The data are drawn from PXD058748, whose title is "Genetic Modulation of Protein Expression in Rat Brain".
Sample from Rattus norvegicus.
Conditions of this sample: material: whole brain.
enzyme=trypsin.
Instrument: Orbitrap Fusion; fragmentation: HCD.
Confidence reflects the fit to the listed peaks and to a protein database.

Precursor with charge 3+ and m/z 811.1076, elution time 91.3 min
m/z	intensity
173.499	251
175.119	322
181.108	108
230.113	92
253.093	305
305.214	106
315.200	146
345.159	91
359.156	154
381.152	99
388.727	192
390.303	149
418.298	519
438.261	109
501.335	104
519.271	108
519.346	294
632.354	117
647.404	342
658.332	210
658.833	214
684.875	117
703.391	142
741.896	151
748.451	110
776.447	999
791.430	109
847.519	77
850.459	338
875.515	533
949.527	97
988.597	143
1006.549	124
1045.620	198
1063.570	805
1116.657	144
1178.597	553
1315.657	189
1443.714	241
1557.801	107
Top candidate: [+304.2071]-ITQEVLGAHDGGVFALC[+57.0215]ALR
Reliability: secure
Chemical formula: C101[13C]7H176N28[15N]2O31S
Theoretical neutral mass: 2430.3014 Da
Precursor mass error: -0.2 ppm
Share of listed intensity explained: 90%
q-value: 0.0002
Observed mass: 2430.301 Da
Order not shown by the fragments: C17-L19
Labelled peaks: {"776.447": "b4", "1063.570": "y10", "1178.597": "y11", "875.515": "b5", "418.298": "b1", "647.404": "b3", "850.459": "y7", "175.119": "y1", "253.093": "internal HD", "519.346": "b2", "1443.714": "y14", "658.833": "y12^2 isotope", "658.332": "y12^2", "1045.620": "b7", "1315.657": "y12", "359.156": "internal TQE", "741.896": "b12^2", "390.303": "a1", "1116.657": "b8", "988.597": "b6", "703.391": "y6", "1006.549": "y9", "684.875": "b10^2", "632.354": "y5", "748.451": "a4", "791.430": "b13^2", "519.271": "y4", "305.214": "cleaved tag", "501.335": "b2-H2O", "381.152": "internal GAHD", "949.527": "y8", "230.113": "internal TQ", "345.159": "internal ALC[+57.0215]", "847.519": "a5"}